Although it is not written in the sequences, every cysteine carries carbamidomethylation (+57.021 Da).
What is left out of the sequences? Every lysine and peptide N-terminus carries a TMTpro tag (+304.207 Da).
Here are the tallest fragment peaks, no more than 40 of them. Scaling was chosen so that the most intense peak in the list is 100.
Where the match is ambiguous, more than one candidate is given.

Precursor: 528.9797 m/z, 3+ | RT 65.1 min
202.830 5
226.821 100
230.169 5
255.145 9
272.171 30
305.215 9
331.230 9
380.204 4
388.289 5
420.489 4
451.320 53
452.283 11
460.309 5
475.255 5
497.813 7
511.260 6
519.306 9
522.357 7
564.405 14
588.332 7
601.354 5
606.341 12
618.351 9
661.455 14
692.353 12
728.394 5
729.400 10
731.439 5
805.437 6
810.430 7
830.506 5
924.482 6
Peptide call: VDSFGNPIK
ID confidence: 0.99
Elemental formula: C60[13C]14H119N13[15N]4O20
Calculated monoisotopic mass: 1583.9168 Da
Error: +0.3 ppm
Share of listed intensity explained: 35%
Bond coverage: 6 of 8
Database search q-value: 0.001
Species: Bdellovibrio bacteriovorus
Order not shown by the fragments: V1-D2, F4-G5
Peak identities: y1 (451.32); y3 (661.46); y2 (564.41); b3 (606.34); whole tag (305.22); y3²⁺ (331.23); b2 (519.31); b3-H2O (588.33); b5 (810.43); b6 (924.48)

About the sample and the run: The sample under study is from Bdellovibrio bacteriovorus HD100. Cleavage enzyme: trypsin. Instrument used: Orbitrap Fusion Lumos.